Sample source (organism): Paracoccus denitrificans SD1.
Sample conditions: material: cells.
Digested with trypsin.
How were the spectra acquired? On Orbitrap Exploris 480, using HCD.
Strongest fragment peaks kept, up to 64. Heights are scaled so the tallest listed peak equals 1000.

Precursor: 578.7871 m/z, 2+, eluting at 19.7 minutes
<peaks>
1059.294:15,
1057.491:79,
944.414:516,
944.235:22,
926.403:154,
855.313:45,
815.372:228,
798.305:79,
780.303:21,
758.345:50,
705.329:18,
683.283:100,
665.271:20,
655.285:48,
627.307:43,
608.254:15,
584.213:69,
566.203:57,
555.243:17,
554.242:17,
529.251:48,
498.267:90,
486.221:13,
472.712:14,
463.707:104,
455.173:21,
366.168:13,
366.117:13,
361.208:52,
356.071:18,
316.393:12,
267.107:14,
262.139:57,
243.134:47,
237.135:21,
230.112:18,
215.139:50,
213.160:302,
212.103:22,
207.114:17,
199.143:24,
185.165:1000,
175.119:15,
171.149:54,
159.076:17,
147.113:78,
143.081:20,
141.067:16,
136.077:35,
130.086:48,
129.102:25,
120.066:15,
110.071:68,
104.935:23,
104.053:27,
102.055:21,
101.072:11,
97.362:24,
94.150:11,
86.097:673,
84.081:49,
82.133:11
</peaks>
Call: VIEGMEHVDK 99%
Formula: C49H81N13O17S
Calculated mass: 1155.5594 Da
Error: +0.2 ppm
Matched intensity: 80%
Bonds covered: 9 of 9
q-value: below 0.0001
From protein: Peptidyl-prolyl cis-trans isomerase (Pden_1917, A1B3B7)
Species: Paracoccus denitrificans
Residues whose order the peaks leave open: none
Fragment annotation:
147.11,y1
262.14,y2
361.21,y3
498.27,y4
627.31,y5
758.35,y6
815.37,y7
944.41,y8
472.71,y8^2
1057.49,y9
529.25,y9^2
213.16,b2
129.10,y1-18
130.09,y1-17
926.40,y8-18
463.71,y8-18^2
185.17,a2
215.14,internal IE-28
237.14,internal HV
243.13,internal IE
267.11,internal EH
455.17,internal GMEH
84.08,imm(K-17)
86.10,imm(L/I)
102.06,imm(E)
104.05,imm(M)
110.07,imm(H)